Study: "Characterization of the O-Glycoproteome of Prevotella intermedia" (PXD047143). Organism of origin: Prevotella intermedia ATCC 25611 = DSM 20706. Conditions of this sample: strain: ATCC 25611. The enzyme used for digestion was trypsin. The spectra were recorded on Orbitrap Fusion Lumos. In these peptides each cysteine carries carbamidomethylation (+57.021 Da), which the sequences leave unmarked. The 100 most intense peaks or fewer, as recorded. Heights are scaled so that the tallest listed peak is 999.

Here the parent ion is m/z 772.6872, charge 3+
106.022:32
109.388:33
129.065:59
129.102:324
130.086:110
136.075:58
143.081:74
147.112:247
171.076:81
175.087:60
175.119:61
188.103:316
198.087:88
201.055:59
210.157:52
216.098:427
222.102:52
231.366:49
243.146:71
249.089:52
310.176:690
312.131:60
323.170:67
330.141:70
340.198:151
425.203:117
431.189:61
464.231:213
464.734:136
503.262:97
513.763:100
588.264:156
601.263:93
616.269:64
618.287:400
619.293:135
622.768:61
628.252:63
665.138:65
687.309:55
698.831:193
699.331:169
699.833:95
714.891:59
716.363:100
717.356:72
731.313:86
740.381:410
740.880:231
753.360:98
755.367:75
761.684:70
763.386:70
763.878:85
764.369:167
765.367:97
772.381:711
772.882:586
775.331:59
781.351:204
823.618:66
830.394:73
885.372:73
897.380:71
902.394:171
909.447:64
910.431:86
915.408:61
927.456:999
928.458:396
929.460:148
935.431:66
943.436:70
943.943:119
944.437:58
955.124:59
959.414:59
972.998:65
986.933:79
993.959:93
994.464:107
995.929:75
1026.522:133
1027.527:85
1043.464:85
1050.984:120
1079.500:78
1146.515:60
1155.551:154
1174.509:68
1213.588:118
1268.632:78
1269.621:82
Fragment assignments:
y1 +K 147.11
y2 +Y 310.18
y3 +D 425.20
y4 +Y 588.26
y5 +K 716.36
y6 +N 830.39
y7 +P 927.46
y7(2+) 464.23
y8 +V 1026.52
y8(2+) 513.76
y16(2+) 943.44
y17(2+) +T 993.96
y18(2+) +N 1050.98
b2 +NT 216.10
b3 +N 330.14
b4 +T 431.19
b9 902.39
y1-H2O 129.10
y1-NH3 130.09
y7-H2O 909.45
y7-NH3 910.43
y11-H2O(2+) 698.83
b2-H2O 198.09
b3-H2O 312.13
b9-NH3 885.37
a2 188.10
int KN 243.15
int PNK 340.20
int PNKY 503.26
int PNKYD 618.29
int PNKYDY 781.35
Y immonium 136.08
y7(2+) iso1 464.73
int PNKYD iso1 619.29
y11-H2O(2+) iso1 699.33
y11-H2O(2+) iso2 699.83
y7 iso1 928.46
y7 iso2 929.46
y16(2+) iso1 943.94
y16(2+) iso2 944.44
y17(2+) iso1 994.46
y8 iso1 1027.53
Potential peptides:
  NTNTGGKNDW(+15.99)GEVPNKYDYK, probability 0.70